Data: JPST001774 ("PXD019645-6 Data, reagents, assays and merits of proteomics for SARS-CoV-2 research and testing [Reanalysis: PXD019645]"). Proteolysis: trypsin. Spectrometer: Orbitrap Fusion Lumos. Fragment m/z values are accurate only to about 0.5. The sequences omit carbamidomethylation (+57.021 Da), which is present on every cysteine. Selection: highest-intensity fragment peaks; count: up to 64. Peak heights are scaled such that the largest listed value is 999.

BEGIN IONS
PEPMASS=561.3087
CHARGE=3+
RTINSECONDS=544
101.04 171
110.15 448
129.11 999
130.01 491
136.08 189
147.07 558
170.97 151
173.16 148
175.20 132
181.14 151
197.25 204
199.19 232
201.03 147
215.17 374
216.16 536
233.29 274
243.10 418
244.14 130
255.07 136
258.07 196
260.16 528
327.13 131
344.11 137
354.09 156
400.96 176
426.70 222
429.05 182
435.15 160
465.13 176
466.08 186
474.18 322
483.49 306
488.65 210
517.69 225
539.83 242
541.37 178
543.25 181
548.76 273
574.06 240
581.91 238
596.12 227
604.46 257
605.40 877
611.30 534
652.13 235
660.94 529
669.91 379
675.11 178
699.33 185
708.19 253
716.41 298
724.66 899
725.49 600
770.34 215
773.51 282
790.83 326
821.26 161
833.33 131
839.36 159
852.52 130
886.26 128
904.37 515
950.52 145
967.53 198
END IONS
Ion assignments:
147.07  y1 +K
260.16  y2 +I
474.18  y4 +TL
611.30  y5 +H
724.66  y6 +L
852.52  y7 +K
426.70  y7²⁺
967.53  y8 +D
548.76  y9²⁺ +E
605.40  y10²⁺ +L
669.91  y11²⁺ +E
790.83  y13²⁺ +NQ
216.16  b2 +TN
344.11  b3 +Q
129.11  y1-H2O
327.13  b3-NH3
110.15  H immonium
Candidates: {"TNQELEDKLHTLIK": "confident"}
Modifications: none
Formula: C73H124N20O25
Monoisotopic mass: 1680.9046 Da
Precursor error: -0.2 ppm
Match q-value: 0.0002
Measured neutral mass: 1680.904 Da
Residues whose order the peaks leave open: T11-L12